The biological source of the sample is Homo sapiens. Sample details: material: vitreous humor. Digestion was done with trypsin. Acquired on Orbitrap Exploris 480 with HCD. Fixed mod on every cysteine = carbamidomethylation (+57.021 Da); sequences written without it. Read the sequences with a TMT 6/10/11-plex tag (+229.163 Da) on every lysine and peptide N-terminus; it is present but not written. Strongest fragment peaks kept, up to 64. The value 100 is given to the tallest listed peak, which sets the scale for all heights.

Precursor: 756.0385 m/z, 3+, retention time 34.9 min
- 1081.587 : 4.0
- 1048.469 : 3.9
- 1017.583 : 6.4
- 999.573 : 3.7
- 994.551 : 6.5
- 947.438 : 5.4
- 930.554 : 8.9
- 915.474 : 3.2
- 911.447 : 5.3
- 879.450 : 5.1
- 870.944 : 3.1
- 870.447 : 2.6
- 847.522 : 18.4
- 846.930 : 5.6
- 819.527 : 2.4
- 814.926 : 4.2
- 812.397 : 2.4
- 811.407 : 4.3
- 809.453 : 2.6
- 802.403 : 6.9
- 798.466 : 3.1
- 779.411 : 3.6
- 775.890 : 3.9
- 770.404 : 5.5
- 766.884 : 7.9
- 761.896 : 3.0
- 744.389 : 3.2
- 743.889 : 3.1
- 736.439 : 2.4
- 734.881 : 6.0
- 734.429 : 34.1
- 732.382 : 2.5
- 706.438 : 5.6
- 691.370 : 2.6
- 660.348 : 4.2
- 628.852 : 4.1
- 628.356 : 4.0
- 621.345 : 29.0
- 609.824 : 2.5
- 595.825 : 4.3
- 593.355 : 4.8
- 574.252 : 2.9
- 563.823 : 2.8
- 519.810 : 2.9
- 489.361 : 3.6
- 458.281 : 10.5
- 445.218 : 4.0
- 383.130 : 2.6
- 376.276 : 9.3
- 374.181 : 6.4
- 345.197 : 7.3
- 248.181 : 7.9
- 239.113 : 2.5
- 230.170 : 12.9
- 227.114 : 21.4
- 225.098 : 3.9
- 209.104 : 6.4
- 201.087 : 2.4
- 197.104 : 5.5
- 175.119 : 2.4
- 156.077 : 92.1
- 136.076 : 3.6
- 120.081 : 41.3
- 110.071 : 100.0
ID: DLYILM[+15.9949]SHTSGSAAEAFAH
Probability: 0.99
Elemental formula: C97[13C]4H153N24[15N]O32S; Share of listed intensity explained: 78%; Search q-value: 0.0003; Protein match: Retinol-binding protein 3 (RBP3, P10745); Protein positions: 839-857; Species: Homo sapiens; Peptide ends: one end was not made by the enzyme; Order not shown by the fragments: L5-M6, S10-G11
Peak labels:
- H immonium, 110.071
- F immonium, 120.081
- Y immonium, 136.076
- y1, 156.077
- internal SH-CO, 197.104
- internal AE, 201.087
- y2-H2O, 209.104
- internal SH, 225.098
- y2, 227.114
- tag ion, 230.170
- internal HT, 239.113
- b1, 345.197
- y3, 374.181
- y4, 445.218
- b2, 458.281
- a3, 593.355
- b8++, 609.824
- b3, 621.345
- b9++, 660.348
- a4, 706.438
- b11++, 732.382
- b4, 734.429
- b12-H2O++, 766.884
- b12++, 775.890
- b13-H2O++, 802.403
- b13++, 811.407
- b14++, 846.930
- b15++, 911.447
- b6-CH4SO, 930.554
- b6, 994.551
- b7-CH4SO, 1017.583
- y11, 1048.469
- b7, 1081.587